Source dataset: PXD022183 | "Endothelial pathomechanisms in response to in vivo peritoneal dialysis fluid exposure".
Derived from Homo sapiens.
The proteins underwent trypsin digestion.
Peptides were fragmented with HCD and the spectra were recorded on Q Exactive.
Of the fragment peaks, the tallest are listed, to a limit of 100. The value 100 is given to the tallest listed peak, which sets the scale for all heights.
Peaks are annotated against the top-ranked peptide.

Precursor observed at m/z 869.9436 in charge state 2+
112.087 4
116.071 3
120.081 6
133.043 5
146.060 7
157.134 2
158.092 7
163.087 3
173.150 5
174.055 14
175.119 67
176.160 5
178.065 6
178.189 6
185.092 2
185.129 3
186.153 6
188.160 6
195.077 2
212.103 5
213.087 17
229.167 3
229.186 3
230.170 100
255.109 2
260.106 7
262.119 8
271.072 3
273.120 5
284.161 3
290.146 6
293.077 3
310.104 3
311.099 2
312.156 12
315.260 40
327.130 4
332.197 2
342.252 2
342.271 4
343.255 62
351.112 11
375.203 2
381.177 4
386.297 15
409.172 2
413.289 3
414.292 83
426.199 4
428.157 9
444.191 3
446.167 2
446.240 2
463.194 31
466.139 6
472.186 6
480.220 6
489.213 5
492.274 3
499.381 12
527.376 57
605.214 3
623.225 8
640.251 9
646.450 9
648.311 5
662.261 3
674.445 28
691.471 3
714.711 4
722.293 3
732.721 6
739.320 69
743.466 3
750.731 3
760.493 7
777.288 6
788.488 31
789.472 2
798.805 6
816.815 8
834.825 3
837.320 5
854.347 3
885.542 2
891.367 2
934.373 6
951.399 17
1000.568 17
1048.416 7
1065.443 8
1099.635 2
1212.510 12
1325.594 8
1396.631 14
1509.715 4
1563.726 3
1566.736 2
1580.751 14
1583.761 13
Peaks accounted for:
y1: 175.119
y2: 290.146
y3: 480.220
y4: 640.251
y5: 739.320
y6: 854.347
y7: 951.399
y8: 1065.443
y9: 1212.510
y10: 1325.594
y11: 1396.631
b1: 343.255
b2: 414.292
b3: 527.376
b4: 674.445
b5: 788.488
b6: 885.542
b7: 1000.568
b8: 1099.635
y1-NH3: 158.092
y2-NH3: 273.120
y3-NH3: 463.194
y4-NH3: 623.225
y5-NH3: 722.293
y6-NH3: 837.320
y7-NH3: 934.373
y8-NH3: 1048.416
a1: 315.260
a2: 386.297
a3: 499.381
a4: 646.450
a5: 760.493
int(AL-CO): 157.134
int(PD-CO): 185.092
int(AL): 185.129
int(NP): 212.103
int(PD): 213.087
int(VC[+57.0215]): 260.106
int(FN): 262.119
int(PDV): 312.156
int(NPD): 327.130
int(ALF): 332.197
int(C[+57.0215]W[+3.9949]): 351.112
int(LFN): 375.203
int(NPDV): 426.199
int(ALFN): 446.240
int(C[+57.0215]W[+3.9949]D): 466.139
int(PDVC[+57.0215]): 472.186
int(PDVC[+57.0215]W[+3.9949]): 662.261
int(PDVC[+57.0215]W[+3.9949]D): 777.288
immonium R-NH3: 112.087
immonium F: 120.081
immonium C(cam): 133.043
intact tag: 230.170
Possible sequences:
* [+229.1629]-LALFNPDVC[+57.0215]W[+3.9949]DR: 90%
Modified residues: a TMT 6/10/11-plex tag on the N-terminus, carbamidomethylation on C9 and oxidation to kynurenine on W10; Elemental formula: C75[13C]4H120N19[15N]O22S; Explained intensity: 81%; Backbone bonds with an ion: 11 of 11; Taxon: Homo sapiens; Measured neutral mass: 1737.873 Da; Residues the ladder does not order: none